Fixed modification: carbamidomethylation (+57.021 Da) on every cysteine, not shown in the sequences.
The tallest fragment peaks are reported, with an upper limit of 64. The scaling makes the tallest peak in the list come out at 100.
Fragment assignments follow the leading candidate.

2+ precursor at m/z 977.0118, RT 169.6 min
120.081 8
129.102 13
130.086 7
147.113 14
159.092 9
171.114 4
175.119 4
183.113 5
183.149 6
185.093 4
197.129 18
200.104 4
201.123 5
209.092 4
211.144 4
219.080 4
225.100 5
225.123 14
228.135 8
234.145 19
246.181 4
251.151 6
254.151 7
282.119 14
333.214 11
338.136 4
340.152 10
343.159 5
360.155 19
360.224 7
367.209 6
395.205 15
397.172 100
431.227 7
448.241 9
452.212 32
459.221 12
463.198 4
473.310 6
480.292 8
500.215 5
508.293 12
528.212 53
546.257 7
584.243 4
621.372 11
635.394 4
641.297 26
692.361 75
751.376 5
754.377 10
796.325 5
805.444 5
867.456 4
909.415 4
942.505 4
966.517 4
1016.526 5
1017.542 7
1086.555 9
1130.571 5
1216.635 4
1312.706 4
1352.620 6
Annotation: b4 397.17, y6 692.36, b5 528.21, b6 641.30, y2 234.15, internal-PFD 360.16, a2 197.13, internal-LGSH 395.21, y1 147.11, b2 225.12, internal-GSH 282.12, y1-H2O 129.10, internal-PFDV 459.22, y3 333.21, b7 754.38, b3 340.15, y4 448.24, y10 1086.56, Imm-F 120.08, y1-NH3 130.09, internal-PFDVS 546.26, internal-IP-CO 183.15, internal-HI 251.15, a5 500.22, y7 805.44, b11-H2O 1130.57, internal-SH 225.10, internal-IP 211.14, y8 942.51, b8 867.46, internal-LG 171.11
Putative peptide: (-17.03)-QIDGMLLLGSHIPFDVSK
Confidence: 99%
Precursor error: +0.7 ppm; Backbone bonds with an ion: 14 of 17; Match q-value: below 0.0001; Protein match: LacI-family transcriptional regulator (cytR, B4F174); Protein positions: 124-141; Protein's organism: Proteus mirabilis; Measured neutral mass: 1952.009 Da; Order not shown by the fragments: Q1-I2, G9-S10, P13-F14

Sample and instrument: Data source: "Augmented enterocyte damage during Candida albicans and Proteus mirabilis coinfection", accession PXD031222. Species in the dataset: Candida albicans and Proteus mirabilis HI4320. Conditions of this sample: strain: HI4320; medium: KBM cell culture medium; treatment: none (unconditioned medium); time: 5 h. Proteins were proteolysed with trypsin. Instrument of acquisition: Q Exactive HF.